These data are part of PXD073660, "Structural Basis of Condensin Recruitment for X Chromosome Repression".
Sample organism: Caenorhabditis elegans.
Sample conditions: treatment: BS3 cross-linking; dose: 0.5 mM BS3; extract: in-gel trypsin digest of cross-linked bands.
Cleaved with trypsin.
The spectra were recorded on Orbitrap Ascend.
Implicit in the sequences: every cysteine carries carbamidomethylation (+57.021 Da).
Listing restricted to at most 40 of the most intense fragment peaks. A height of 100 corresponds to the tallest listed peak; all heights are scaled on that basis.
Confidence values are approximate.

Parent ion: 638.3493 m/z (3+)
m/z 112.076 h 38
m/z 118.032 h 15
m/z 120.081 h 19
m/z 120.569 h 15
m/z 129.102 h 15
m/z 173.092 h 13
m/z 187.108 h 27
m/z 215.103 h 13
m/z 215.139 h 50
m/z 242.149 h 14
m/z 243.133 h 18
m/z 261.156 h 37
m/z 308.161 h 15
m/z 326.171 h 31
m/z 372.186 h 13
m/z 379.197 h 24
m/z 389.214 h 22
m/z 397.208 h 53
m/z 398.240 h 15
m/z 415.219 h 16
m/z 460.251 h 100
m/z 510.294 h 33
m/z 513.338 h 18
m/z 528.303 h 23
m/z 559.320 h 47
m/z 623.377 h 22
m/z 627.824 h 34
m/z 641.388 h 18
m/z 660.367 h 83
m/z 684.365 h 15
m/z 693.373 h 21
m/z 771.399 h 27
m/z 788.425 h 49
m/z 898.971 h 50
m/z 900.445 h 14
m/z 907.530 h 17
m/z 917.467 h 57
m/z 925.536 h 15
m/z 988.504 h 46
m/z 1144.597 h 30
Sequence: ELTALLQK(+27.99)AEQTVAQNK
Assignment confidence: 90%
Theoretical neutral mass: 1912.0266 Da
Backbone bonds with an ion: 13 of 16
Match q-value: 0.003
Source protein: Mitotic chromosome and X-chromosome-associated protein mix-1 (mix-1, Q09591)
Protein positions: 808-824
Protein's organism: Caenorhabditis elegans
Order not fixed by the main ion series: E1-L2, T3-A4, N16-K17
Ion assignments: 261.16: y2+, 389.21: y3+, 460.25: y4+, 559.32: y5+, 660.37: y6+, 788.43: y7+, 917.47: y8+, 988.50: y9+, 1144.60: y10+, 693.37: y12++, 243.13: b2+, 415.22: b4+, 528.30: b5+, 641.39: b6+, 925.54: b8+, 129.10: y1-H2O+, 372.19: y3-NH3+, 771.40: y7-NH3+, 900.45: y8-NH3+, 627.82: y11-H2O++, 684.37: y12-H2O++, 326.17: b3-H2O+, 397.21: b4-H2O+, 510.29: b5-H2O+, 623.38: b6-H2O+, 907.53: b8-H2O+, 215.14: a2+, 173.09: TA internal, 242.15: LQ internal, 398.24: LQK(+27.99) internal